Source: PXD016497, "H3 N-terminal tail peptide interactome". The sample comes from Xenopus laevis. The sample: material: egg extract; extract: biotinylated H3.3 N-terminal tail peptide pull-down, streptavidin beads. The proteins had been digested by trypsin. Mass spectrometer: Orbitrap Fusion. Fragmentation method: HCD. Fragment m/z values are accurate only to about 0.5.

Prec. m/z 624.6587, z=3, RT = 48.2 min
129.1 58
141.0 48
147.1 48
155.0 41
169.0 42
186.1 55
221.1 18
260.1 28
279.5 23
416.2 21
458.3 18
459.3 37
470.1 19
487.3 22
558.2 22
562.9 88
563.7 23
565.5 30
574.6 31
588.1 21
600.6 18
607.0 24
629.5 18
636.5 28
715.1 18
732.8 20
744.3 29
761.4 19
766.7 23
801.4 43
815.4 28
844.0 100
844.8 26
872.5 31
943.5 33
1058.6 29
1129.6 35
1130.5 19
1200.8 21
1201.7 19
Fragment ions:
129.1	y1-18
147.1	y1
169.0	b2-17
186.1	b2
260.1	y2
459.3	y4
487.3	b5
562.9	y17^3+
565.5	y11^2+
636.5	y13^2+
766.7	y15^2+
801.4	y7
844.0	y17^2+
872.5	y8
943.5	y9
1058.6	y10
1129.6	y11
1130.5	y11 isotope
Leading candidate: ANPGFNAAADAANLDKAIK
P(correct): 99%
Formula: C81H130N24O27
Intensity explained: 59%
Cleavages seen: 12 of 18
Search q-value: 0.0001
Residues whose order the peaks leave open: A1-N2, P3-G4, N13-D15, K16-A17